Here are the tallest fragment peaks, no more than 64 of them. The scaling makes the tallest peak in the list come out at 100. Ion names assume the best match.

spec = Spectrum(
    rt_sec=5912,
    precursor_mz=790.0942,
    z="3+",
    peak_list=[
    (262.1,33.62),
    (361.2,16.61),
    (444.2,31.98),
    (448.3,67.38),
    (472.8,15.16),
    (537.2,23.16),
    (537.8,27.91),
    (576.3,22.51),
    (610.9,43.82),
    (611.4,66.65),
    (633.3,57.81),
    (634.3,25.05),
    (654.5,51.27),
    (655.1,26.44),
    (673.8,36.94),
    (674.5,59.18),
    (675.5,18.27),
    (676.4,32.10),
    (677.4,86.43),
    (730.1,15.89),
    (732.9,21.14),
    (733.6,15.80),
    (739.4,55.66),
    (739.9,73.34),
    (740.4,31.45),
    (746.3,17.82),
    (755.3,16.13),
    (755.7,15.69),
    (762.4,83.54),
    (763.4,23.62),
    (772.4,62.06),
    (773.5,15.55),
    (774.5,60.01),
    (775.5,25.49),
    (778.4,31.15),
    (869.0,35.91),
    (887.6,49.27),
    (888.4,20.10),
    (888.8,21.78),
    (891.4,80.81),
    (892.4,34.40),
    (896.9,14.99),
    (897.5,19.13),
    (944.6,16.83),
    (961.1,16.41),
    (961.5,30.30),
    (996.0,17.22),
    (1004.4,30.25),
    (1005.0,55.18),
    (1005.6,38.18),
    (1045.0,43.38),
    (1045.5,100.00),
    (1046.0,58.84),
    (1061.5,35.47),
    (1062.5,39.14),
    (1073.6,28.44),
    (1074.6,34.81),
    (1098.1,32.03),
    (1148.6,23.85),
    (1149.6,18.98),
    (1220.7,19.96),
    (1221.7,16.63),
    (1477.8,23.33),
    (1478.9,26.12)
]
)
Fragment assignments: 262.1: y2, 361.2: y3, 448.3: y4, 472.8: b7++, 576.3: y5, 633.3: y6, 634.3: y6 M+1, 654.5: b10++, 739.9: b12++, 762.4: y7, 763.4: y7 M+1, 774.5: b5, 775.5: b5 M+1, 887.6: b6, 891.4: y8, 892.4: y8 M+1, 896.9: b15++, 944.6: b7, 961.5: b16++, 996.0: b17-H2O++ or b17-NH3++, 1004.4: y9, 1005.0: b17++, 1061.5: y10, 1073.6: b8, 1098.1: b19++, 1148.6: y11, 1149.6: y11 M+1, 1220.7: b9, 1221.7: b9 M+1, 1477.8: b12, 1478.9: b12 M+1
Proposed sequence: (+304.21)-IGSIVLGEFSGIEEGQSVSR
Assignment confidence: almost certain
Elemental formula: C97[13C]7H171N25[15N]2O35; Calculated monoisotopic mass: 2367.2606 Da; Mass error: +0.1 ppm; Explained intensity: 48%; Taxon: Streptomyces formicae; Cleavage: one end was not made by the enzyme; Residues the ladder does not order: I1-V5

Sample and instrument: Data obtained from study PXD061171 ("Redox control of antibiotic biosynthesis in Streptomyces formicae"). This sample is of Streptomyces formicae origin. Sample details: material: whole-cell biomass; medium: SFM agar; time: 5 days growth. Digestion protease: trypsin. The spectra come from Orbitrap Eclipse, and fragmentation was by CID. Expect fragment mass errors of up to 0.5 m/z.